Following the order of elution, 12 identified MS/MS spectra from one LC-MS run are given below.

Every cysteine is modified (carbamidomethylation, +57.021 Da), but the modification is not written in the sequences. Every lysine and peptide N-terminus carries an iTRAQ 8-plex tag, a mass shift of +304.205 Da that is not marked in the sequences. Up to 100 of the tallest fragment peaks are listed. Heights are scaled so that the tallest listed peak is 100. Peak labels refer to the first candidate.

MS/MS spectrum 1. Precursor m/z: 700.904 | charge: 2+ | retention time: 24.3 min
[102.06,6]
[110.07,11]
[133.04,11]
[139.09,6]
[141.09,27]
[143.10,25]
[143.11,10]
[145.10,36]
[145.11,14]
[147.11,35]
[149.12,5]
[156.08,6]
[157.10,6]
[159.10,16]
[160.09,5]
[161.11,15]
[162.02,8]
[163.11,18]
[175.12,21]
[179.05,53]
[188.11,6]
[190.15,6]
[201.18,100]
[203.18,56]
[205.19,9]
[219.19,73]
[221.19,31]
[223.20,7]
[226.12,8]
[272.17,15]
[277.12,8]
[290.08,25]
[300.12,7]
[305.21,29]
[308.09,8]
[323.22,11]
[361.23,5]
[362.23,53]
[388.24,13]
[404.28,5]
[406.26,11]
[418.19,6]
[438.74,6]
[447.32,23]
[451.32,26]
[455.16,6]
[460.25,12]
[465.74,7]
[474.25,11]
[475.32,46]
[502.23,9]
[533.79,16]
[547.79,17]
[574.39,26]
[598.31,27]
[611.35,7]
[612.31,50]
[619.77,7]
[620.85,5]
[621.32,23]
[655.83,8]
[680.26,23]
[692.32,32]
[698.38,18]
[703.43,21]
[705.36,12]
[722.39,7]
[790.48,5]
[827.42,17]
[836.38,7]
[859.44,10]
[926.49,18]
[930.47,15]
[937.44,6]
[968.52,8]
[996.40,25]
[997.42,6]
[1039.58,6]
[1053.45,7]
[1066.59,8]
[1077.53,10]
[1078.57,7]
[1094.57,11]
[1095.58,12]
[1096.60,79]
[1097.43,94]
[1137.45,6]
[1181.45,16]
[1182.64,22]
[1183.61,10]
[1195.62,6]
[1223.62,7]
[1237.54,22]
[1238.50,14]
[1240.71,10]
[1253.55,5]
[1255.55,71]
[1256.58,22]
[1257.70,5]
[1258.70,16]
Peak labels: y1 at 451.32, y2 at 611.35, y3 at 698.38, y4 at 827.42, y5 at 926.49, y6 at 1039.58, b1 at 362.23, b2 at 475.32, b3 at 574.39, b4 at 703.43, a2 at 447.32, imm(E) at 102.06, imm(C(cam)) at 133.04
Top hit: GIVESCK
Estimated confidence: 90%
Not ruled out: n/a
Modified residues: only the fixed ones; Calculated mass: 1399.7955 Da; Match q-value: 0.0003; Protein match: Putative nose resistant to fluoxetine protein 6-like (C7M84_001384, A0A3R7MDS0)

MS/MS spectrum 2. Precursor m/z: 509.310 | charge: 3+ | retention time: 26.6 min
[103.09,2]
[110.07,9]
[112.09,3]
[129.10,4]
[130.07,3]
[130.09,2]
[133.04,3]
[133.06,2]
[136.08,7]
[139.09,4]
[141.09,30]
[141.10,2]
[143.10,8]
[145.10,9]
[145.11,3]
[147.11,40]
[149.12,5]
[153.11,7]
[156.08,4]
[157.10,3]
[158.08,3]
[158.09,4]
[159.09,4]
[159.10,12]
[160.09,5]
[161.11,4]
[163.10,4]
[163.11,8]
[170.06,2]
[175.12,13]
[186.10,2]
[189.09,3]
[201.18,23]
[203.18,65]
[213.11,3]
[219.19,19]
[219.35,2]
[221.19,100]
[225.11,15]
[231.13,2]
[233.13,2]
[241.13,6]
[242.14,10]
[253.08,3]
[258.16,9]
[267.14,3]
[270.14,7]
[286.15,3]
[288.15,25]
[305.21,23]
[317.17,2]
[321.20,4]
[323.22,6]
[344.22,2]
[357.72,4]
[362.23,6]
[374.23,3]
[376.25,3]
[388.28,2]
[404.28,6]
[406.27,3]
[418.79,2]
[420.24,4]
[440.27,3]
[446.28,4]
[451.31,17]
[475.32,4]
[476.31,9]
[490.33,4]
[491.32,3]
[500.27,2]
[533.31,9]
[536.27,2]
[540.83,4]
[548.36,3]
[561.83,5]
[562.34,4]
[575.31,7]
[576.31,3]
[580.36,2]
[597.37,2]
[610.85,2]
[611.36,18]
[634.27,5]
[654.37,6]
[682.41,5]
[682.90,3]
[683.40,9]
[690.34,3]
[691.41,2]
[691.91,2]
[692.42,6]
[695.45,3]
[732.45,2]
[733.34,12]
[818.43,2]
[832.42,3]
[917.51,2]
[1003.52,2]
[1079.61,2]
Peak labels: y1 at 175.12, y4 at 446.28, y5 at 575.31, y6 at 690.34, y7^2+ at 561.83, b1 at 404.28, b2^2+ at 418.79, b3^2+ at 476.31, b4^2+ at 540.83, b5^2+ at 597.37, y1-NH3 at 158.09, imm(R-NH3) at 112.09
Top hit: VKDEITGR
Estimated confidence: 90%
Not ruled out: n/a
Modified residues: only the fixed ones; Calculated mass: 1524.9085 Da; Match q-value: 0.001; Protein match: glycerol-3-phosphate dehydrogenase (C7M84_011809, A0A423T0F8)

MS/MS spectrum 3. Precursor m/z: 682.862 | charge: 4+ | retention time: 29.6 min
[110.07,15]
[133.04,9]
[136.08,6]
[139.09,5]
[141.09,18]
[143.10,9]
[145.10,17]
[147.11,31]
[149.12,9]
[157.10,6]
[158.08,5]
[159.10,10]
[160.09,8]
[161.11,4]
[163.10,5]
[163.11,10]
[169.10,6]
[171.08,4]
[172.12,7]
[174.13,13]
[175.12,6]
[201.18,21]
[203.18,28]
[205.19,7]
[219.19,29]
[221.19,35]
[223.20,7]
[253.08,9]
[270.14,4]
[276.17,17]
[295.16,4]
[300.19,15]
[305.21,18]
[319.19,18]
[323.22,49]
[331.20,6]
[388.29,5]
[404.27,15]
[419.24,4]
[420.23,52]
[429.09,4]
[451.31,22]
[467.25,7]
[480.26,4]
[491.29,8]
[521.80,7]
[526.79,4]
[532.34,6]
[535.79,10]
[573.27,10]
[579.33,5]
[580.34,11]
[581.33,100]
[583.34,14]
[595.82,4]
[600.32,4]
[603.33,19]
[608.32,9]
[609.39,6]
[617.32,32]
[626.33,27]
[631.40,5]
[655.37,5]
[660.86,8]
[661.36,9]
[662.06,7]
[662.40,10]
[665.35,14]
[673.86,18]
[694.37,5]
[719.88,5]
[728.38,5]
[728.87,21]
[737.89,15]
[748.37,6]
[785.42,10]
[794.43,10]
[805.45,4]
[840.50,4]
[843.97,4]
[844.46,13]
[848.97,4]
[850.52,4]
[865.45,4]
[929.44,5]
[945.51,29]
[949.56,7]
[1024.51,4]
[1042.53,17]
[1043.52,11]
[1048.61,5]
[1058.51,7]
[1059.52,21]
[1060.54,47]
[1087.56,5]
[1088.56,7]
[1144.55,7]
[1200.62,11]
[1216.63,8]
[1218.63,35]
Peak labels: y1 at 451.31, y6 at 1042.53, b3^2+ at 491.29, b5^2+ at 600.32, b7^2+ at 694.37, b8^2+ at 737.89, b9^2+ at 794.43, b10^2+ at 843.97, b13^2+ at 1024.51, y5-NH3 at 865.45, b8-H2O^2+ at 728.87, b9-H2O^2+ at 785.42, imm(C(cam)) at 133.04
Top hit: KEDMSSTSLVCSNTEK
Estimated confidence: 90%
Not ruled out: n/a
Modified residues: only the fixed ones; Calculated mass: 2727.4187 Da; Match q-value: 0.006; Protein match: Putative transducin beta-like protein 3 (C7M84_020472, A0A3R7PCV6)

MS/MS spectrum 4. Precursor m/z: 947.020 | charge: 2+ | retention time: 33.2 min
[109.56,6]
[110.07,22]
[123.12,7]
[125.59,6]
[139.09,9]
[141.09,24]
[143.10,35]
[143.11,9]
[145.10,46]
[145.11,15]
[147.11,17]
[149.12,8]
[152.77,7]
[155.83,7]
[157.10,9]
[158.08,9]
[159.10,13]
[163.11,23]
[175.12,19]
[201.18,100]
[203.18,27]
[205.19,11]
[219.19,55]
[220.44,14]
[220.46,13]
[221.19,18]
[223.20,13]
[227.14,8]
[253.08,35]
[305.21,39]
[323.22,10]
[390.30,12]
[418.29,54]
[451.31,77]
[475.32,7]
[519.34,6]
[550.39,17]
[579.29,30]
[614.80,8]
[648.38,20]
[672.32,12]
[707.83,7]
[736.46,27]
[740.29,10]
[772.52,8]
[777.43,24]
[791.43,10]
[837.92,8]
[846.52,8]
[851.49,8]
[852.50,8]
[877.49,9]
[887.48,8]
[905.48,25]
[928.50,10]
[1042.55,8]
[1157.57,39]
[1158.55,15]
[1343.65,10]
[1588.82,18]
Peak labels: y1 at 451.31, y2 at 550.39, y3 at 736.46, y4 at 851.49, b1 at 418.29, b2 at 519.34, b3 at 648.38, b4 at 777.43, b5 at 905.48, b6 at 1042.55, b7 at 1157.57, b7^2+ at 579.29, b8 at 1343.65, b8^2+ at 672.32, b5-H2O at 887.48, a1 at 390.30, a5 at 877.49, imm(H) at 110.07, intact tag at 305.21
Top hit: LTEEQHDWVK
Estimated confidence: 99%
Not ruled out: n/a
Modified residues: only the fixed ones; Calculated mass: 1892.0253 Da; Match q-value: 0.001; Protein match: THO complex subunit 1 (C7M84_022467, A0A3R7MJG4)

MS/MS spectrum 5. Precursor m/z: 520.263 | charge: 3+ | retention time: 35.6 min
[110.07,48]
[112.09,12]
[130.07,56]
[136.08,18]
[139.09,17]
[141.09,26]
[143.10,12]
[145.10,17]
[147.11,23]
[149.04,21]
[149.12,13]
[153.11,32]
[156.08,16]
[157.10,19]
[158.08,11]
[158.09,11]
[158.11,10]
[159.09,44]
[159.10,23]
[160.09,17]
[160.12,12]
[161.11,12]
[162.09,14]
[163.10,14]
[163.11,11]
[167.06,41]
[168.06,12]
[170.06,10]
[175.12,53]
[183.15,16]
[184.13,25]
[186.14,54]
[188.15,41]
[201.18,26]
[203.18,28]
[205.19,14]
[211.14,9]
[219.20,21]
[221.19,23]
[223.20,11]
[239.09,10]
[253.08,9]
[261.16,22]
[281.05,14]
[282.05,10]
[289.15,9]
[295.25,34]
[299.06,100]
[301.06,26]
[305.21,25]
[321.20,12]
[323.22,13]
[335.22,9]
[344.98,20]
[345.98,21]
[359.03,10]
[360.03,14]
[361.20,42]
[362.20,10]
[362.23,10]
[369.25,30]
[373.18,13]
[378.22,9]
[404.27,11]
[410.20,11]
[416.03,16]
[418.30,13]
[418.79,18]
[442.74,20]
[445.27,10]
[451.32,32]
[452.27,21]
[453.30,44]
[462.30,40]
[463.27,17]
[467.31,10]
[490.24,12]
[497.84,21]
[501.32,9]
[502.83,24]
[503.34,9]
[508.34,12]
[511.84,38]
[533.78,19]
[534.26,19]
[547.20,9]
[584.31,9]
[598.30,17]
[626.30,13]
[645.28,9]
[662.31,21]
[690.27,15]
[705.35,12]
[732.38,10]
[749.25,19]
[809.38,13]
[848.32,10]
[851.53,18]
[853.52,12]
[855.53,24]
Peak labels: y1 at 175.12, y4 at 534.26, y5 at 662.31, y6 at 809.38, b1 at 362.23, b2 at 463.27, y1-NH3 at 158.09, y5-NH3 at 645.28, b2-H2O at 445.27, imm(R-NH3) at 112.09, imm(W) at 159.09
Top hit: GTWTFQETER
Estimated confidence: 90%
Not ruled out: n/a
Modified residues: only the fixed ones; Calculated mass: 1557.7730 Da; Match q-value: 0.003

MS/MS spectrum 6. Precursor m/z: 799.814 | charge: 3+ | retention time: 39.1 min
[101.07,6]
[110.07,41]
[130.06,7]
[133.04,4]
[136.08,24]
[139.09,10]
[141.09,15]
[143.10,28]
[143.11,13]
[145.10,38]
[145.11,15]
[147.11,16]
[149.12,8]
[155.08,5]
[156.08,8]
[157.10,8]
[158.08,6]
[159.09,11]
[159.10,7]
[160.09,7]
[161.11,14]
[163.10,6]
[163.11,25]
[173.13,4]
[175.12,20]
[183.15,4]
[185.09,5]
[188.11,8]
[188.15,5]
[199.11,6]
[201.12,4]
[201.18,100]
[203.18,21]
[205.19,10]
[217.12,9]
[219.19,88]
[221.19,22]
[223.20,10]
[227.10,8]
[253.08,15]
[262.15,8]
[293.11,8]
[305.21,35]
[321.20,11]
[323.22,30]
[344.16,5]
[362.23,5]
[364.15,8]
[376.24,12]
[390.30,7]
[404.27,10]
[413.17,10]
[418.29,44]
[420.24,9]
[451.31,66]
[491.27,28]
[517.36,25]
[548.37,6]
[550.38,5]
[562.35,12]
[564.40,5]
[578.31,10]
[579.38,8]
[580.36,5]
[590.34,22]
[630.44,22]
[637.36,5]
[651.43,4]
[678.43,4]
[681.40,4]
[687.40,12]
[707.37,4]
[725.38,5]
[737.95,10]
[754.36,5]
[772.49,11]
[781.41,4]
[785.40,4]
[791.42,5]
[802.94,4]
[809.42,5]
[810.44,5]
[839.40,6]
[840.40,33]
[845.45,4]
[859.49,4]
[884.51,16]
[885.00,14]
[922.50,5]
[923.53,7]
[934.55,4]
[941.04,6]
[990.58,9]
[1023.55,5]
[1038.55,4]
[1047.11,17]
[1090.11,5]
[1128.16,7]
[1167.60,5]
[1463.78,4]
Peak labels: y1 at 451.31, y2 at 580.36, y3 at 681.40, y4 at 810.44, y5 at 923.53, y6 at 1038.55, y7 at 1167.60, y10^2+ at 884.51, y11^2+ at 941.04, y12^2+ at 990.58, b1 at 418.29, b2 at 517.36, b3 at 630.44, b8^2+ at 737.95, y2-H2O at 562.35, a1 at 390.30, intact tag at 305.21
Top hit: IVLPAKEDIETEK
Estimated confidence: 99%
Not ruled out: n/a
Modified residues: only the fixed ones; Calculated mass: 2396.4295 Da; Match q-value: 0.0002; Protein match: Beta-thymosin 3 (C7M84_021315, A0A423U8V3)

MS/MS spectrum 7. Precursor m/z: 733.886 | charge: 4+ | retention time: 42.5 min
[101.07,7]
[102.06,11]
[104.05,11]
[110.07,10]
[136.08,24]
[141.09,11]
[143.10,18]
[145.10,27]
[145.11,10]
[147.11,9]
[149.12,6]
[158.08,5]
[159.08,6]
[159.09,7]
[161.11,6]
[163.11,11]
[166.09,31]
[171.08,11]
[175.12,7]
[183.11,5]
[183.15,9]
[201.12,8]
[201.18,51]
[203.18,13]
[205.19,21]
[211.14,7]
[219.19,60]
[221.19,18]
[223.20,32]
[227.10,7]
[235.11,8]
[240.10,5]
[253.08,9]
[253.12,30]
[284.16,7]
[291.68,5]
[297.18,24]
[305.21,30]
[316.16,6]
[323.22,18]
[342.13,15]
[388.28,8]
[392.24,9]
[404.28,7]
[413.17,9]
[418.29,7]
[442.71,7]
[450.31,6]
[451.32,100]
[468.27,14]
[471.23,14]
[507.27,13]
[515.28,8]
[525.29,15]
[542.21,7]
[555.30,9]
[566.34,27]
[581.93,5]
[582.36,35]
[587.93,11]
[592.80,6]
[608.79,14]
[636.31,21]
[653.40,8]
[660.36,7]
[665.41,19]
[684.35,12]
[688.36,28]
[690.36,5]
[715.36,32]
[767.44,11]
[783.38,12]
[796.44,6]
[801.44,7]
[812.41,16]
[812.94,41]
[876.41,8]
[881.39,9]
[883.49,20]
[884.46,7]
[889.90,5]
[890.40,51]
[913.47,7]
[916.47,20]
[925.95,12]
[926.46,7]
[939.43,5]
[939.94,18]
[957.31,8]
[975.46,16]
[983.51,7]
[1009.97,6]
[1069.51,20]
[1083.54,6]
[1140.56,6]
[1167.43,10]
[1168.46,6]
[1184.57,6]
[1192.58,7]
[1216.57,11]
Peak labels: y1 at 451.32, y2 at 582.36, y2^2+ at 291.68, y3 at 653.40, y4 at 767.44, b1 at 468.27, b2 at 525.29, b3 at 688.36, b4 at 801.44, b5 at 916.47, b7 at 1192.58, b8^2+ at 812.94, b11^2+ at 983.51, b13^2+ at 1083.54, b14^2+ at 1140.56, a3 at 660.36, internal-PED at 342.13, internal-PEDA at 413.17, internal-PEDAE at 542.21, imm(E) at 102.06, imm(M) at 104.05, imm(Y) at 136.08
Top hit: YGYIDFEKPEDAENAMK
Estimated confidence: 99%
Not ruled out: n/a
Modified residues: only the fixed ones; Calculated mass: 2931.5092 Da; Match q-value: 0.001; Protein match: Putative RNA-binding protein with serine-rich domain 1-B (C7M84_014328, A0A423U9N8)

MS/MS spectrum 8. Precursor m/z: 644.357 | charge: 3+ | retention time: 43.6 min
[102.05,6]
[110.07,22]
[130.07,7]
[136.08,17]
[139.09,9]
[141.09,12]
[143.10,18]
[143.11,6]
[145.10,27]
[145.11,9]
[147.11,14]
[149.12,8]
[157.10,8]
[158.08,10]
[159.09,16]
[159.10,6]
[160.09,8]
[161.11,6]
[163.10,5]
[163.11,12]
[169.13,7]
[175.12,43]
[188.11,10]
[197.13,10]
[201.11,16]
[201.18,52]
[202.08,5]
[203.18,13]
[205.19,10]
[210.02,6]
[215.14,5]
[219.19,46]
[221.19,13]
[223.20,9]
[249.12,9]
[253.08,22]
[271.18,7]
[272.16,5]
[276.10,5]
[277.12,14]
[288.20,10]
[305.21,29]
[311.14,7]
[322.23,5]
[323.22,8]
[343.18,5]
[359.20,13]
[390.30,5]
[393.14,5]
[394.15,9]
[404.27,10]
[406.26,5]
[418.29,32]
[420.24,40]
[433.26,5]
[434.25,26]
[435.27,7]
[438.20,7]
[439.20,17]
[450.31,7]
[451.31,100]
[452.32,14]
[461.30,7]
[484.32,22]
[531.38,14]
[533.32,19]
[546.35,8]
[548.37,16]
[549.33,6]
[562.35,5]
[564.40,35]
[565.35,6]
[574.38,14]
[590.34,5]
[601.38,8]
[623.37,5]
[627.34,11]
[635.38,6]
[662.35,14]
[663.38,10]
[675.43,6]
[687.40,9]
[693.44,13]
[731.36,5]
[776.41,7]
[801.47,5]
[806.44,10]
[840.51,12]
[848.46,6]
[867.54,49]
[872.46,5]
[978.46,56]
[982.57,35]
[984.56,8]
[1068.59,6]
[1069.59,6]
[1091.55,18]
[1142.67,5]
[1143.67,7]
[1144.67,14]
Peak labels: y1 at 451.31, y2 at 564.40, y3 at 693.44, y4 at 840.51, b1 at 434.25, b2 at 533.32, b3 at 662.35, b4 at 776.41, b6 at 978.46, b7 at 1091.55, y3-H2O at 675.43, a1 at 406.26, imm(E) at 102.05
Top hit: EVENSDIFEIK
Estimated confidence: 99%
Not ruled out: n/a
Modified residues: only the fixed ones; Calculated mass: 1930.0509 Da; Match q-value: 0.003; Protein match: Projectin (C7M84_009913, A0A423T5T3)

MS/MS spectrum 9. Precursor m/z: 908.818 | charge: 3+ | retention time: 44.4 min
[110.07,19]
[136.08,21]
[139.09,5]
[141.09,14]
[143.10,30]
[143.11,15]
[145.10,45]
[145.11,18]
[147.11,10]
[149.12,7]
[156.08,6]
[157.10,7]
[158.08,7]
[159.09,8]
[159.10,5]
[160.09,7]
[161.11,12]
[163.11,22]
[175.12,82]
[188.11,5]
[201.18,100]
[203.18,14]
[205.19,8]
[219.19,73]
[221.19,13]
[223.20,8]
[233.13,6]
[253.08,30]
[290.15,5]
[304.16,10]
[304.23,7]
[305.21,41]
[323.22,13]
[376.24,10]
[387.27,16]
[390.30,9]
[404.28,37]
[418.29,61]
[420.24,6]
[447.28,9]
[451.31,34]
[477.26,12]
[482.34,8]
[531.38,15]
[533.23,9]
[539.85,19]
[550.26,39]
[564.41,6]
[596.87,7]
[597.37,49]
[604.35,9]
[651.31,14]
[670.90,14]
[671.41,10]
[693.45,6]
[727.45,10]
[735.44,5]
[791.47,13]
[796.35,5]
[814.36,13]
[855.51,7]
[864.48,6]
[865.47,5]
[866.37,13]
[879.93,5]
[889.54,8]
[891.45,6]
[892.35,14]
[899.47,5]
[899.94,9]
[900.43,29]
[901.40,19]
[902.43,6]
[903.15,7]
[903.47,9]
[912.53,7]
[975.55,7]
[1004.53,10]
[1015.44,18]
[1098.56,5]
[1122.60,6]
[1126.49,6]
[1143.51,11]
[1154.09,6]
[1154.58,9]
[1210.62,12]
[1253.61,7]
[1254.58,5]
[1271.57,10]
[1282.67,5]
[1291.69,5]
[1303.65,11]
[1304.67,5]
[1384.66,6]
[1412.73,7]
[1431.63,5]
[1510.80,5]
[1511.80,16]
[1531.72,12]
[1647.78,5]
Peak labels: y1 at 175.12, y2 at 290.15, y4 at 550.26, y5 at 651.31, y6 at 814.36, y7 at 901.40, y8 at 1015.44, y9 at 1143.51, y10 at 1271.57, y11 at 1384.66, y12 at 1531.72, y16^2+ at 1154.09, b1 at 418.29, b2 at 531.38, b3^2+ at 482.34, b4^2+ at 539.85, b5^2+ at 597.37, b6^2+ at 670.90, b7^2+ at 727.45, b8^2+ at 791.47, b9^2+ at 855.51, b10^2+ at 912.53, y4-NH3 at 533.23, y6-H2O at 796.35, y9-NH3 at 1126.49, a1 at 390.30, parent-NH3^3+ at 903.15, imm(Y) at 136.08
Top hit: IIKDDFLQQNSYTPYDR
Estimated confidence: 99%
Not ruled out: n/a
Modified residues: only the fixed ones; Calculated mass: 2723.4380 Da; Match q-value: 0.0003; Protein match: H(+)-transporting two-sector ATPase (C7M84_024581, A0A3R7MHZ7)

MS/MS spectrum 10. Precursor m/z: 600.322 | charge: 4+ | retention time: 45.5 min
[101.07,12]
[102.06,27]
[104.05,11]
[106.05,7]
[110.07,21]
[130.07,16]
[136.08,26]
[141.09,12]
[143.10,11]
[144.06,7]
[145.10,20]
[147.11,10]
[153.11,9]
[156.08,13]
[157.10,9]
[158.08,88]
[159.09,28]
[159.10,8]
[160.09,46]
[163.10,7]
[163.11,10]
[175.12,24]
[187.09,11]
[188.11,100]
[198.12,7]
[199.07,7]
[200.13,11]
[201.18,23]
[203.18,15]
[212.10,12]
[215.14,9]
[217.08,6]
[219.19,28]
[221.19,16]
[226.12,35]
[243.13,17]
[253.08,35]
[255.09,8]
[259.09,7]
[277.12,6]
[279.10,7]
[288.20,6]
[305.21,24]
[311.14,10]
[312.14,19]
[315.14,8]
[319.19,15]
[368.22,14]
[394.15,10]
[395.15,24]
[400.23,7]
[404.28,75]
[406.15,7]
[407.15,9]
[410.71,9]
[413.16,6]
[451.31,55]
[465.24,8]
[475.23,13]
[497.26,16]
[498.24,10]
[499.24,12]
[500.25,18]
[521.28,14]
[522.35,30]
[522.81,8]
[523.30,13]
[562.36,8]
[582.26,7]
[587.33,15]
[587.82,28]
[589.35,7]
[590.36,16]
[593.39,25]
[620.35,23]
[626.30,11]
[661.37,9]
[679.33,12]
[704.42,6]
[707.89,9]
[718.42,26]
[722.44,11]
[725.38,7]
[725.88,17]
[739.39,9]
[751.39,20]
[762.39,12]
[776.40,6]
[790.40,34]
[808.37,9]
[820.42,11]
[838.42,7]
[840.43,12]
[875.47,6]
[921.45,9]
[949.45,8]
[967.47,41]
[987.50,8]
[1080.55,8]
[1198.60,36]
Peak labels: y1 at 175.12, y4 at 497.26, y5 at 626.30, y6 at 739.39, y7 at 840.43, y8 at 987.50, y10 at 1198.60, y12^3+ at 475.23, b1 at 404.28, b2 at 590.36, b3 at 718.42, a2 at 562.36, imm(Q) at 101.07, imm(E) at 102.06, imm(H) at 110.07, imm(W) at 159.09
Top hit: VWQLGSPQPNFTLEGHQR
Estimated confidence: 99%
Not ruled out: n/a
Modified residues: only the fixed ones; Calculated mass: 2397.2496 Da; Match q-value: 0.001

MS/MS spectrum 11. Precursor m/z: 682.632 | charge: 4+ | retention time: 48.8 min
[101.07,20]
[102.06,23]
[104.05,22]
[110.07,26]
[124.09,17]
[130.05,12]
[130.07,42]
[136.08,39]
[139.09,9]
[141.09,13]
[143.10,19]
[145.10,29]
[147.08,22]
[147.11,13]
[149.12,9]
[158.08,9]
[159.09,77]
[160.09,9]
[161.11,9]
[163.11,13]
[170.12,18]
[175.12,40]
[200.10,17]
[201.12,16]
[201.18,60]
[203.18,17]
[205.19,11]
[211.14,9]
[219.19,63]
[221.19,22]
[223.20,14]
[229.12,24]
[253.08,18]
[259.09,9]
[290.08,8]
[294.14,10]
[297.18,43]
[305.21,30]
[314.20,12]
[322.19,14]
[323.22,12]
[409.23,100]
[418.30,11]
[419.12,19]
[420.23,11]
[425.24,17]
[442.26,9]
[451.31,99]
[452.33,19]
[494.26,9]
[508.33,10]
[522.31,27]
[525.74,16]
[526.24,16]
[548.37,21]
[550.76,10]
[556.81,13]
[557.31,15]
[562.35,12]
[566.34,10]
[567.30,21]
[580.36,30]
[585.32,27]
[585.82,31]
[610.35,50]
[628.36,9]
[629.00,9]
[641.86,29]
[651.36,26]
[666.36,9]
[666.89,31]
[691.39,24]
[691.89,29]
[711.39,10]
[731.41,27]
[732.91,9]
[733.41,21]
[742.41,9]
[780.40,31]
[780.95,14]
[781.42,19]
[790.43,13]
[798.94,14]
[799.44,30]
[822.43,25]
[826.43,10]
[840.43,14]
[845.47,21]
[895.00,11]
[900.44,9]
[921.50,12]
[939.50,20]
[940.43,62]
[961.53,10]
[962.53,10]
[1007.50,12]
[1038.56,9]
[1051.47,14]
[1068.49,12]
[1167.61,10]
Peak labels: y1 at 451.31, y2 at 508.33, y8^2+ at 610.35, y9^2+ at 666.89, y10^2+ at 731.41, y11^2+ at 780.95, y12^2+ at 845.47, y13^2+ at 895.00, b2 at 567.30, b3 at 666.36, b5 at 840.43, b6 at 939.50, b7 at 1038.56, b8 at 1167.61, b5-H2O at 822.43, b6-H2O at 921.50, imm(E) at 102.06, intact tag at 305.21
Top hit: FDVSSVVEVELPERTEVGK
Estimated confidence: 99%
Not ruled out: n/a
Modified residues: only the fixed ones; Calculated mass: 2726.4952 Da; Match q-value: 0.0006; Protein match: Neural-cadherin (C7M84_013360, A0A3R7PEK9)

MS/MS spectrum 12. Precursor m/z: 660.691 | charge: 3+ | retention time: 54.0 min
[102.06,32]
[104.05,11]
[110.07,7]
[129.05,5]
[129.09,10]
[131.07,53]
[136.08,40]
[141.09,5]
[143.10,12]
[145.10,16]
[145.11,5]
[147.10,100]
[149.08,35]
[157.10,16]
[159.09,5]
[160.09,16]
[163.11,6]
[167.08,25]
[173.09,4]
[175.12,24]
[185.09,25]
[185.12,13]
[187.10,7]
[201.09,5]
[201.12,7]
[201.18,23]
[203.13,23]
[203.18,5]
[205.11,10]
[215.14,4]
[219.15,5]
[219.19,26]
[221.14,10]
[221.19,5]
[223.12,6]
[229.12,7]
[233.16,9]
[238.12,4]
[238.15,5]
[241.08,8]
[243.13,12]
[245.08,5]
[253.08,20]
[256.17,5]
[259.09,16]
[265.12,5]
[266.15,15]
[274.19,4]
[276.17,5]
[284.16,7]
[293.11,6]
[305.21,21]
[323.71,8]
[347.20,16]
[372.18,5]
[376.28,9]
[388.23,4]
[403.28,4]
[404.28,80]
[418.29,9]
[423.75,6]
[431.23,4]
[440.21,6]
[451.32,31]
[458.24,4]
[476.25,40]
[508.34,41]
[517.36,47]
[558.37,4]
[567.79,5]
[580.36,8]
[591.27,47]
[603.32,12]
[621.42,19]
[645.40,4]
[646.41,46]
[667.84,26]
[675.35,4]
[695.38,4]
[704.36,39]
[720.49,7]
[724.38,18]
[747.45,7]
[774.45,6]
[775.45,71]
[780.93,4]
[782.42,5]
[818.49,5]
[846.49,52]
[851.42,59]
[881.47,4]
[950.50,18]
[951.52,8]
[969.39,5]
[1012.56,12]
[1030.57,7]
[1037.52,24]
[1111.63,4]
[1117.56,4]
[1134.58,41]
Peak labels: y1 at 175.12, y2 at 276.17, y3 at 347.20, y4 at 476.25, y5 at 591.27, y6 at 704.36, y7 at 851.42, y8 at 950.50, y9 at 1037.52, y10 at 1134.58, y10^2+ at 567.79, y11^2+ at 603.32, y12^2+ at 667.84, b1 at 404.28, b2 at 517.36, b3 at 646.41, b4 at 775.45, b5 at 846.49, b7 at 1030.57, y4-H2O at 458.24, y10-NH3 at 1117.56, b7-H2O at 1012.56, b8-H2O at 1111.63, a1 at 376.28, a4 at 747.45, a5 at 818.49, internal-AT-CO at 145.10, internal-PS-CO at 157.10, internal-PS-H2O at 167.08, internal-AT at 173.09, internal-PS at 185.09, internal-EA at 201.09, internal-LD-CO at 201.12, internal-IE-CO at 215.14, internal-LD at 229.12, internal-EE-H2O at 241.08, internal-IE at 243.13, internal-DE at 245.08, internal-EE at 259.09, internal-PSV-H2O at 266.15, internal-PSV at 284.16, internal-IEE at 372.18, internal-PSVF at 431.23, imm(E) at 102.06, intact tag at 305.21
Top hit: VIEEAPSVFLDEATR
Estimated confidence: 99%
Not ruled out: n/a
Modified residues: only the fixed ones; Calculated mass: 1979.0518 Da; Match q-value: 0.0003; Protein match: Propionyl-CoA carboxylase alpha chain, mitochondrial (C7M84_006250, A0A3R7QR84)

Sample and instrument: The biological material was derived from Penaeus vannamei. The sample: material: hepatopancreas; treatment: white spot syndrome virus infection; time: 12 h post infection. Protein cleavage by trypsin. These spectra were measured on Q Exactive HF.